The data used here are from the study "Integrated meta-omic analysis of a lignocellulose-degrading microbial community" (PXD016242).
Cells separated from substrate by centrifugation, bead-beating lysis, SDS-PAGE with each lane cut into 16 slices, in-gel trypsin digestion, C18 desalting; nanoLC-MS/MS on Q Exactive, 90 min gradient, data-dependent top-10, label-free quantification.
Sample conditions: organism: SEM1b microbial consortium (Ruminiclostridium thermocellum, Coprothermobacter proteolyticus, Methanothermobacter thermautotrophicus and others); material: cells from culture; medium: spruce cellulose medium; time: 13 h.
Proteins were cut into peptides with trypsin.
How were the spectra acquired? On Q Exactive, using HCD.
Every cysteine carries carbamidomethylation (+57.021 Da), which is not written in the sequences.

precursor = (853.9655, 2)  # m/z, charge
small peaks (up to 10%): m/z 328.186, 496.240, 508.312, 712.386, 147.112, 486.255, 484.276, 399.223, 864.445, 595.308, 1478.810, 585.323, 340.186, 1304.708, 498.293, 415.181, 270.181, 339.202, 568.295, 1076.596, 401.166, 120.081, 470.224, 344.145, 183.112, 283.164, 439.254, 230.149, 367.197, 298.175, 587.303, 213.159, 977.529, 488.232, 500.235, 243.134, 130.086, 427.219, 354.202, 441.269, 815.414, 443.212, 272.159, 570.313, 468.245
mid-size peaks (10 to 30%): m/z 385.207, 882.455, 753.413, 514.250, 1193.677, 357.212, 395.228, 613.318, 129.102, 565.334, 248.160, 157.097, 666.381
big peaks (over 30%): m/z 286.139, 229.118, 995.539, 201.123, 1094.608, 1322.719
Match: DLGVEVVIESTGLFTK (prob. 99%)
Molecular formula: C77H127N17O26
Protein match: Glyceraldehyde-3-phosphate dehydrogenase (gap, B5Y8H9)
Organism: Coprothermobacter proteolyticus
Observed mass: 1705.916 Da
Annotated peaks: imm F = 120.081; y1-H2O = 129.102; y1-NH3 = 130.086; y1 = 147.112; int(GV) = 157.097; a2 = 201.123; int(VI) = 213.159; b2 = 229.118; y2-H2O = 230.149; int(IE) = 243.134; y2 = 248.160; int(LGV) = 270.181; int(TGL) = 272.159; b3 = 286.139; int(VEV) = 328.186; a4 = 357.212; b4-H2O = 367.197; b4 = 385.207; y3 = 395.228; int(LGVE) = 399.223; int(EVVI) = 441.269; a5 = 486.255; b5-H2O = 496.240; y4 = 508.312; b5 = 514.250; y5 = 565.334; a6 = 585.323; b6-H2O = 595.308; b6 = 613.318; y6 = 666.381; b7 = 712.386; y7 = 753.413; y8-H2O = 864.445; y8 = 882.455; y9-H2O = 977.529; y9 = 995.539; y10-H2O = 1076.596; y10 = 1094.608; y11 = 1193.677; y12-H2O = 1304.708; y12 = 1322.719; y14 = 1478.810